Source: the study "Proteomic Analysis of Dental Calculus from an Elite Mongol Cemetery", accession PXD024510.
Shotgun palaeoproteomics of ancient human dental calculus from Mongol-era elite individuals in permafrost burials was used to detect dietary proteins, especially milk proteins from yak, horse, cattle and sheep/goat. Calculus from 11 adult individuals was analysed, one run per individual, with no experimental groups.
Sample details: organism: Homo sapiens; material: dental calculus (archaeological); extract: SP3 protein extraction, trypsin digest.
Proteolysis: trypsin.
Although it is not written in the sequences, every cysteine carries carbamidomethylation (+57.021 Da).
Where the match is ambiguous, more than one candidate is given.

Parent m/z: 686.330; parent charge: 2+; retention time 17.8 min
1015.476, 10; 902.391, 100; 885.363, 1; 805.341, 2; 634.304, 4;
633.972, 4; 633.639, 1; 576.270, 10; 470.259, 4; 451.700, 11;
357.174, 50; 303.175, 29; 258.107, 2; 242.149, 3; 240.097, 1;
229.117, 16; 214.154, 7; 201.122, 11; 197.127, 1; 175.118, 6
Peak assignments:
y1 +R	175.118
y2 +Q	303.175
y5 +ASD	576.270
y7 +ND	805.341
y8 +P	902.391
y8^2	451.700
y9 +L	1015.476
b2 +VE	229.117
b3 +Q	357.174
b4 +L	470.259
y8-NH3	885.363
a2	201.122
internal-QL-CO	214.154
internal-EQ-H2O	240.097
internal-QL	242.149
internal-EQ	258.107
Interpretation: VEQLPNDASDQR (99%)
PTMs: none; Intensity explained: 96%; Bonds covered: 7 of 11; Measured neutral mass: 1370.645 Da; Order taken from the database: V1-E2, N6-D7, A8-D10